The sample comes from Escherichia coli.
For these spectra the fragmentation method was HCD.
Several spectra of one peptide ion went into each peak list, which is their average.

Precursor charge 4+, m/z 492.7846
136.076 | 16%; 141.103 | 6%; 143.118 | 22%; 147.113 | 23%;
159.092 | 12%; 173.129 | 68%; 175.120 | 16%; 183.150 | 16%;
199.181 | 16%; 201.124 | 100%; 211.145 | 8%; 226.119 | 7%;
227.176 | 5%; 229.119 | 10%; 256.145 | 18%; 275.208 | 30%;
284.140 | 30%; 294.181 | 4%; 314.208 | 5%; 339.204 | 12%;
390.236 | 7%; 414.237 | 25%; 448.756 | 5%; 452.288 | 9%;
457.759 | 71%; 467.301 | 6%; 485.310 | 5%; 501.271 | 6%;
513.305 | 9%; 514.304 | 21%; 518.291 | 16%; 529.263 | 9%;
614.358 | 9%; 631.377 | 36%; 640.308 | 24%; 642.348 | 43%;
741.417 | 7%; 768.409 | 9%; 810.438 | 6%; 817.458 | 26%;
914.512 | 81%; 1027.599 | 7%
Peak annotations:
| m/z | ion |
|---|---|
| 201.124 | a2 |
| 914.512 | y7 |
| 457.759 | y7^2 |
| 642.348 | b6 |
| 631.377 | y5 |
| 275.208 | y2 |
| 284.140 | int(PW) |
| 817.458 | y6 |
| 414.237 | int(KLDG) |
| 640.308 | int(PWLQD) |
| 147.113 | y1 |
| 514.304 | y8^2 |
| 256.145 | int(PW-CO) |
| 518.291 | y4 |
| 183.150 | int(LP-CO) |
| 199.181 | int(LL-CO) |
| 339.204 | b3-H2O |
| 159.092 | immonium W |
| 229.119 | b2 |
| 768.409 | int(PWLQDK) |
| 452.288 | b4-H2O |
| 614.358 | y10^2 |
| 211.145 | int(LP) |
| 1027.599 | y8 |
| 390.236 | y3 |
| 741.417 | b7 |
| 501.271 | y4-NH3 |
| 810.438 | b8-H2O |
| 227.176 | int(LL) |
| 314.208 | int(SLL) |
| 448.756 | y7-H2O^2 |
ID: DLKLDGVSLLPWLQDKK, 99%
Mods: none
Calculated mass: 1967.1092 Da
Bonds covered: 11 of 16
From protein: Uncharacterized sulfatase YdeN (ydeN, P77318)
Protein positions: 413-429
Residues the ladder does not order: D1-L2, K3-G6, S8-L9